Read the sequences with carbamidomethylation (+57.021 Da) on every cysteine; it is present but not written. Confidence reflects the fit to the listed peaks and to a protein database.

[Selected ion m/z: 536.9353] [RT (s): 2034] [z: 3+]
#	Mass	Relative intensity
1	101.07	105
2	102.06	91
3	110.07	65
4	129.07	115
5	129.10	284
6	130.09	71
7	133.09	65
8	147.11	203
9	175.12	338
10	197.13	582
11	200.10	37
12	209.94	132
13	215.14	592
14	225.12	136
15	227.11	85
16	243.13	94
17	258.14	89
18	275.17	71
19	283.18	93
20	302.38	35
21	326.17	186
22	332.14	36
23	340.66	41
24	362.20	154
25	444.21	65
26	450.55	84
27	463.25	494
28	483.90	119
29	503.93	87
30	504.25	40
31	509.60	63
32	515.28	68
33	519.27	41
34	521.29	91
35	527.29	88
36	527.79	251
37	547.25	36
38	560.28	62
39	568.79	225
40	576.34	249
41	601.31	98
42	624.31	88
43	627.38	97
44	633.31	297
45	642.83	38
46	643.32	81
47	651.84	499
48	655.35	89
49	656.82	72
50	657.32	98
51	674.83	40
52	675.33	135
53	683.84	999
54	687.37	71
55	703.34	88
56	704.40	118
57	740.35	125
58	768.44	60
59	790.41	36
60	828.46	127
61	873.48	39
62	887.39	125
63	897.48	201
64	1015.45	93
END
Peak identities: 147.11 -> y1 +K | 275.17 -> y2 +Q | 362.20 -> y3 +S | 463.25 -> y4 +T | 576.34 -> y5 +L | 704.40 -> y6 +Q | 568.79 -> y9^2 +REM[Oxidation] | 633.31 -> y10^2 +E | 683.84 -> y11^2 +T | 243.13 -> b2 +EI | 624.31 -> b10^2 | 129.10 -> y1-18 | 130.09 -> y1-17 | 258.14 -> y2-17 | 687.37 -> y6-17 | 560.28 -> y9-17^2 | 601.31 -> y10-64^2 | 651.84 -> y11-64^2 | 674.83 -> y11-18^2 | 675.33 -> y11-17^2 | 225.12 -> b2-18 | 326.17 -> b3-18 | 740.35 -> b6-18 | 887.39 -> b7-18 | 1015.45 -> b8-18 | 102.06 -> a1 | 215.14 -> a2 | 101.07 -> Imm-Q
Top hit: EITEREM[Oxidation]QLTSQK (near certain)
Mods: oxidation on M7
Molecular formula: C65H113N19O26S
Precursor error: +1.0 ppm
Taxon: Homo sapiens

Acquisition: Organism(s): Homo sapiens. Conditions of this sample: material: cultured breast cancer cells; fraction: 01. Peptides were generated by digestion with trypsin. Tandem mass spectra were obtained by HCD.